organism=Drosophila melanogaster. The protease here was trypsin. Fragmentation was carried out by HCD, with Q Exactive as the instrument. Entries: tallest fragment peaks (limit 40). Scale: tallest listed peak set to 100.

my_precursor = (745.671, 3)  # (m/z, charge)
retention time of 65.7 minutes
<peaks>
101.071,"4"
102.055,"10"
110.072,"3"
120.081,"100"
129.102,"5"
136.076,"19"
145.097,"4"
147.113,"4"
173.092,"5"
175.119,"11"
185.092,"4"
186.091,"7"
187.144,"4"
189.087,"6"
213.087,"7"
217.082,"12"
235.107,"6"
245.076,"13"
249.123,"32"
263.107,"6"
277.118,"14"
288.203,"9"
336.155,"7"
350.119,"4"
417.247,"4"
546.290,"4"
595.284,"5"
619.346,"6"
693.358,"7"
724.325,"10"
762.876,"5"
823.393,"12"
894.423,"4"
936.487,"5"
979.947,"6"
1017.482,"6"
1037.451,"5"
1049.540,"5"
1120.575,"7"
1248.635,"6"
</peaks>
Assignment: FEGDFDFEQANNKFEELR, 0.99
Modified residues: none | Intensity explained: 57% | Bonds covered: 10 of 17 | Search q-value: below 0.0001 | Source protein: Trailer hitch, isoform H (tral, M9PF20) | Position in protein: 407-424 | Protein's organism: Drosophila melanogaster | Residues the ladder does not order: F1-E2, G3-D6, F7-E8, N11-K13
Fragment ions: 101.071 (imm(Q)) | 102.055 (imm(E)) | 120.081 (imm(F)) | 175.119 (y1) | 249.123 (a2) | 277.118 (b2) | 288.203 (y2) | 417.247 (y3) | 546.290 (y4) | 693.358 (y5) | 762.876 (y12^2) | 979.947 (y16^2) | 1049.540 (y8) | 1120.575 (y9) | 1248.635 (y10)